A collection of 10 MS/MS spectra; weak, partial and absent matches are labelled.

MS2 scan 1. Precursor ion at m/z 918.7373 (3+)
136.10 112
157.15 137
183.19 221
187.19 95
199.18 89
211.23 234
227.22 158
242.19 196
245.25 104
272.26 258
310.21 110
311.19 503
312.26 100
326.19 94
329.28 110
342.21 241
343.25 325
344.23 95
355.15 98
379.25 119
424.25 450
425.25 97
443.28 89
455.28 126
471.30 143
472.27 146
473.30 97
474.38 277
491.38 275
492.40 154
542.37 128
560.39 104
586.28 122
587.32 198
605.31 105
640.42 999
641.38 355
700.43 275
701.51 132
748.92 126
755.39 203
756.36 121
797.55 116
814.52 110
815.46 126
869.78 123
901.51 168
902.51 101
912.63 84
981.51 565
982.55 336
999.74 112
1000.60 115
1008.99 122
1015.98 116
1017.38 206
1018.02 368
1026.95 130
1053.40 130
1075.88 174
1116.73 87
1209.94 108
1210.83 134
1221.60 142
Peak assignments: none
Call: no confident match

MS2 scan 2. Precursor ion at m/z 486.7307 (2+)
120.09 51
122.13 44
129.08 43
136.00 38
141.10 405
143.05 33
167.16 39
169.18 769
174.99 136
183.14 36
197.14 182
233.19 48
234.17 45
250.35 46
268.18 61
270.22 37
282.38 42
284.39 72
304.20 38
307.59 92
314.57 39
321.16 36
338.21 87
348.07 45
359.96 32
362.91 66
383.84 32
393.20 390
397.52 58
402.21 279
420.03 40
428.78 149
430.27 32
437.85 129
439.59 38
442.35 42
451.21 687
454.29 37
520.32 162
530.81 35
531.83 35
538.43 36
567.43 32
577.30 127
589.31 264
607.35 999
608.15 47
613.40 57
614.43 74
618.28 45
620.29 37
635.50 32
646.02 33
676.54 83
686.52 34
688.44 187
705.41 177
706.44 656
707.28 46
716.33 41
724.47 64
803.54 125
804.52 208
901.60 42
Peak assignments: y1 at 174.99; y2 at 338.21; y4 at 618.28; y5 at 705.41; y6 at 804.52; y7 at 901.60; b2 at 169.18; b3 at 268.18; b6 at 635.50; y2-17 at 321.16; y4-98 at 520.32; y5-98 at 607.35; y5-17 at 688.44; y6-98 at 706.44; y7-98 at 803.54; a2 at 141.10; y3 or y7^2 at 451.21; parent-98^2 at 437.85; Imm-Y at 136.00; y5-98 13C at 608.15; y6-98 13C at 707.28
Call: APVSS(+79.97)LYR
How sure: 90%
Lower-ranked matches: APVS(+79.97)SLYR (5%)
The site of the modification is ambiguous.
Elemental formula: C40H66N11O15P

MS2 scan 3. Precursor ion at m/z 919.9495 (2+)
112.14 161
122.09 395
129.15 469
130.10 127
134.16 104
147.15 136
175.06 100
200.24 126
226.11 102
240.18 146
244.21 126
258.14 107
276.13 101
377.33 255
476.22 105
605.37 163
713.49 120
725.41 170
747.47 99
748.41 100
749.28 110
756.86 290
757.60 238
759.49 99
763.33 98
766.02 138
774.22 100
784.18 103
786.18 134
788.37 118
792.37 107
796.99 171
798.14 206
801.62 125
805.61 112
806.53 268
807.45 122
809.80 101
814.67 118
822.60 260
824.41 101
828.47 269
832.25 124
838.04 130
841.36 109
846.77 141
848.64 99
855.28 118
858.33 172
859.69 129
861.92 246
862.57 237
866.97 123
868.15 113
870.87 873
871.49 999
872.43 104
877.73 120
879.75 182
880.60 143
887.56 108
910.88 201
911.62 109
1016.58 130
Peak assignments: y1 at 147.15; y2 at 276.13; y3 at 377.33; y4 at 476.22; y5 at 605.37; y9 at 1016.58; y1-18 at 129.15; y2-18 at 258.14; b7-98 at 725.41; parent-98^2 at 870.87; parent-18^2 at 910.88
Call: LDSPSRS(+79.97)PSKVEVTEK
How sure: 75%
Lower-ranked matches: LDSPS(+79.97)RSPSKVEVTEK (10%); LDS(+79.97)PSRSPSKVEVTEK (10%)
The site of the modification is ambiguous.

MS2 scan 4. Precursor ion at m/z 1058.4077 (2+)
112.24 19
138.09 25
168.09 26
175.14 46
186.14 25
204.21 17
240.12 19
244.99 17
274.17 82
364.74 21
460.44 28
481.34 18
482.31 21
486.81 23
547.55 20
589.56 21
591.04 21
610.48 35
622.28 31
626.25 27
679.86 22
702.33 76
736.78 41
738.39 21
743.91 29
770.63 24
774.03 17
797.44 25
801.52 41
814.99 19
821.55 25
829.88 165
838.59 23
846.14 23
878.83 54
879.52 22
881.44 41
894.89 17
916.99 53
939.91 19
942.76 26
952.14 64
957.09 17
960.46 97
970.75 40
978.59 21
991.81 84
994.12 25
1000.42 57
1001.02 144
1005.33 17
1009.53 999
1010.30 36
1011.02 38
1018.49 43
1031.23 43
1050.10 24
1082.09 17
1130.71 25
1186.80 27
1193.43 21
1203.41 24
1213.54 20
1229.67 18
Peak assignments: y1 at 175.14; y2 at 274.17; y4 at 460.44; y13^2 at 702.33; y16^2 at 878.83; y18^2 at 1001.02; y15-98^2 at 801.52; y16-98^2 at 829.88; y18-98^2 at 952.14; y18-18^2 at 991.81; b12-98 at 1229.67; parent-98^2 at 1009.53
Call: DEDGES(+79.97)GGQRSEAEEGEVR
How sure: 95%
Lower-ranked matches: DEDGESGGQRS(+79.97)EAEEGEVR (5%)
The site of the modification is ambiguous.
Elemental formula: C77H123N26O42P

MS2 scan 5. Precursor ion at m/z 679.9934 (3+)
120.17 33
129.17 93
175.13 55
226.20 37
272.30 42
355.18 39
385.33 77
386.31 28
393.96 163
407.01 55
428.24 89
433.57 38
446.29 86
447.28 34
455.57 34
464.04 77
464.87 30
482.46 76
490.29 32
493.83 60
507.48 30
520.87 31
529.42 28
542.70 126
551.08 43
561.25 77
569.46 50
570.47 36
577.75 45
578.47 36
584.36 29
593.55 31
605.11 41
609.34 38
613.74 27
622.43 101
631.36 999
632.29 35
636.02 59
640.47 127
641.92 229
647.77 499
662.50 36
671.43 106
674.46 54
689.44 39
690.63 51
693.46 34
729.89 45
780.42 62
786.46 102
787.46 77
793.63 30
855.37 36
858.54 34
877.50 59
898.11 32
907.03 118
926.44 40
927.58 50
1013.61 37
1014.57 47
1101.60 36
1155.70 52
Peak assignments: y1 at 175.13; y2 at 272.30; y4 at 446.29; y5 at 561.25; y6 at 689.44; y7 at 786.46; y7^2 at 393.96; y16^2 at 907.03; b2 at 226.20; b3 at 355.18; b6 at 693.46; b8 at 927.58; b9 at 1014.57; b17^3 at 622.43; y6-18 at 671.43; y8-98 at 855.37; y9-98 at 926.44; y10-98 at 1013.61; y15-98^2 at 793.63; y17-18^3 at 631.36; b11-98^2 at 577.75; b13-98^2 at 690.63; y4-18 or y8-98^2 at 428.24; parent-98^3 at 647.77; Imm-F at 120.17; y4 13C at 447.28
Call: KPEKPLFSSAS(+79.97)PQDSSPR
How sure: 95%
Elemental formula: C85H137N24O32P

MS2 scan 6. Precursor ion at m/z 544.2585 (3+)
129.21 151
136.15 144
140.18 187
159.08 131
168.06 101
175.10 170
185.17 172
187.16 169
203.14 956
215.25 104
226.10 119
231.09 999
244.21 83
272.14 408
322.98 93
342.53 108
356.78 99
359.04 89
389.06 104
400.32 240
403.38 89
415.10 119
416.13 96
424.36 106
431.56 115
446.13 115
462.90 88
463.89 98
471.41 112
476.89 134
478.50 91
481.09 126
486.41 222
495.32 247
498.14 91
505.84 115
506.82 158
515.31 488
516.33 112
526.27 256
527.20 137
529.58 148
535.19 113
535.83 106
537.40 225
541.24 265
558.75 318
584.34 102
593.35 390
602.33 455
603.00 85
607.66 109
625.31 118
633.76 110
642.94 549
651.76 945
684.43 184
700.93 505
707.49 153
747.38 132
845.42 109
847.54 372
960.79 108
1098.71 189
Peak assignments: y1 at 175.10; y2 at 272.14; y3 at 400.32; y4 at 537.40; y5 at 684.43; y6 at 847.54; y6^2 at 424.36; y7^2 at 481.09; y10^2 at 651.76; y11^2 at 700.93; b2 at 231.09; y8-98^2 at 515.31; y9-98^2 at 558.75; y10-98^2 at 602.33; a2 at 203.14; Imm-Y at 136.15
Call: TEVSSS(+79.97)IYFHKPR
How sure: 80%
Lower-ranked matches: TEVSS(+79.97)SIYFHKPR (20%)
The site of the modification is ambiguous.

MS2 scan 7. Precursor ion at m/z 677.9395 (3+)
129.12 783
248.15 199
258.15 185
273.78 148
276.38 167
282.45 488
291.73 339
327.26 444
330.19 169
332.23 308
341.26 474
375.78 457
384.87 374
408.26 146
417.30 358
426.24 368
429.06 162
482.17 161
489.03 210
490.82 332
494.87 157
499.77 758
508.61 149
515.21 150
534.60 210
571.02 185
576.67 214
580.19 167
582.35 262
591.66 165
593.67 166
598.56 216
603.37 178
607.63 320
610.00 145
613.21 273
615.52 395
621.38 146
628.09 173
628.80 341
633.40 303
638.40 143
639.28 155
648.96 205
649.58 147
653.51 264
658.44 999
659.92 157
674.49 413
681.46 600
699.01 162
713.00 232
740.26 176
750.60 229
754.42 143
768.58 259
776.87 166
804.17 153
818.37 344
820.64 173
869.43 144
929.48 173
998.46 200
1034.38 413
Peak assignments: y3 at 330.19; y7 at 818.37; y9 at 1034.38; b4 at 408.26; b5^2 at 248.15; b6^2 at 291.73; b7 at 681.46; b7^2 at 341.26; b8 at 768.58; b8^2 at 384.87; b9 at 869.43; b10 at 998.46; b10^2 at 499.77; b9-18^2 at 426.24; b10-18^2 at 490.82; a1 at 129.12; b6 or y10^2 at 582.35; y18-18^2 or y8-18 at 929.48
Call: RGGHSSVSTESESSS(+79.97)FHSS
How sure: 70%
Lower-ranked matches: RGGHSSVSTESESS(+79.97)SFHSS (15%); RGGHSSVSTESESSSFHS(+79.97)S (10%); RGGHSSVSTESES(+79.97)SSFHSS (5%)
The site of the modification is ambiguous.

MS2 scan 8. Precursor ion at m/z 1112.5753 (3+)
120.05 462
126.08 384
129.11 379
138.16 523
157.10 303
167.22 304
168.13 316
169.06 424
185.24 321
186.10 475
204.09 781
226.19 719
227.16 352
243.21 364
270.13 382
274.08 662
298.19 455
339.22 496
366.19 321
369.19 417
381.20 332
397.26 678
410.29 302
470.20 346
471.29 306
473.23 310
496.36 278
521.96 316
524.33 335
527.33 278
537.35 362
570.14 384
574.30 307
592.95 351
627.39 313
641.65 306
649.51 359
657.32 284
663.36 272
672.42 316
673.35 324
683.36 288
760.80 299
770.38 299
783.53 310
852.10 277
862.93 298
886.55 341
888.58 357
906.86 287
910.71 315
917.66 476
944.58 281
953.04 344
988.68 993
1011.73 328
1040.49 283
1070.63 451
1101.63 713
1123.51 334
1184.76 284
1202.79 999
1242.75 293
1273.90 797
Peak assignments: y5 at 473.23; y6 at 574.30; y7 at 673.35; y9 at 917.66; y10 at 988.68; y11 at 1101.63; y12 at 1202.79; y13 at 1273.90; b2 at 270.13; b6 at 657.32; b9 at 888.58; b11-98 at 1070.63; b12-98^2 at 592.95; b13-98^2 at 649.51; a1 or y1-18 at 129.11; b15-98^2 or y8-18 at 770.38; b16^2 or b17-98^2 at 862.93; b12-98 or y12-18 at 1184.76
Call: RLSNVSSSGS(+79.97)INLLESPQLATLAEDVTAALAK
How sure: 65%
Lower-ranked matches: RLSNVSS(+79.97)SGSINLLESPQLATLAEDVTAALAK (15%); RLSNVSSS(+79.97)GSINLLESPQLATLAEDVTAALAK (10%)
The site of the modification is ambiguous.

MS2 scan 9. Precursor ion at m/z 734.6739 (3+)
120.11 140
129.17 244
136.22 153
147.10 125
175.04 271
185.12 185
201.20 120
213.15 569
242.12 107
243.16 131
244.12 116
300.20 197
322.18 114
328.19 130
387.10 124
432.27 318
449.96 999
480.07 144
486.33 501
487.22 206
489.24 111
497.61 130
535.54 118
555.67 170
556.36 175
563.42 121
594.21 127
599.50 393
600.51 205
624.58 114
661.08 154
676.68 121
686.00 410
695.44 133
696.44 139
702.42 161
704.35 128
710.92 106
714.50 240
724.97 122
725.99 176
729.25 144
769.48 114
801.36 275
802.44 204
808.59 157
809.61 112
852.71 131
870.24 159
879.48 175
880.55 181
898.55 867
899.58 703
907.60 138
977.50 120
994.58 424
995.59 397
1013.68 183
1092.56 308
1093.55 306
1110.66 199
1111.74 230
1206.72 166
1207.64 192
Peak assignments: y4 at 486.33; y5 at 599.50; y6 at 714.50; y7 at 801.36; y8 at 898.55; y8^2 at 449.96; y9 at 1013.68; y10 at 1110.66; b4 at 432.27; b9 at 977.50; b9^2 at 489.24; b10 at 1092.56; b17^2 at 907.60; y8-18 at 880.55; y11-18 at 1207.64; b7-98 at 695.44; b8-98 at 808.59; b9-98 at 879.48; b10-98 at 994.58; a2 at 147.10; b2 or y1 at 175.04; parent-98^3 at 702.42; y4 13C at 487.22; y5 13C at 600.51
Call: SSTRPPS(+79.97)IADPDPSDLPVDR
How sure: 65%
Lower-ranked matches: S(+79.97)STRPPSIADPDPSDLPVDR (20%); SS(+79.97)TRPPSIADPDPSDLPVDR (5%)
The site of the modification is ambiguous.

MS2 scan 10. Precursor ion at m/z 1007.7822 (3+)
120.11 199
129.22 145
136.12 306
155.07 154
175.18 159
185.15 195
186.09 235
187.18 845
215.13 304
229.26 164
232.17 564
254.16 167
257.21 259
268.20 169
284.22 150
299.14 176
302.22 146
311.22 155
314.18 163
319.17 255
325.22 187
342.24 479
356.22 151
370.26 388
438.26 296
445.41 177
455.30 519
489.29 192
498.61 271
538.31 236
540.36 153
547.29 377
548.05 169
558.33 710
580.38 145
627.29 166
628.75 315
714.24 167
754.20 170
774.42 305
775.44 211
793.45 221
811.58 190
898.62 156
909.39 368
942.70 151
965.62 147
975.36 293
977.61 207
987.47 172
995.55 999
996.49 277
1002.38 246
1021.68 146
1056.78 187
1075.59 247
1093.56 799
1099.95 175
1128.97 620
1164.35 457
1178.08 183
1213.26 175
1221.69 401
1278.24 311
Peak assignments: none
Call: none found

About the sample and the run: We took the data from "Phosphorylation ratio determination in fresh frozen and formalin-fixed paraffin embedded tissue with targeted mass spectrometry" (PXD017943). Sample source (organism): Homo sapiens. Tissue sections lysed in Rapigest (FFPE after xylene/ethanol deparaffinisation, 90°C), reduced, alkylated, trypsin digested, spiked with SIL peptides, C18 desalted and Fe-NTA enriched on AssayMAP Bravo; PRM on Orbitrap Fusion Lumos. Source instrument: Orbitrap Fusion Lumos. MS2 resolution: low (0.5 m/z tolerance).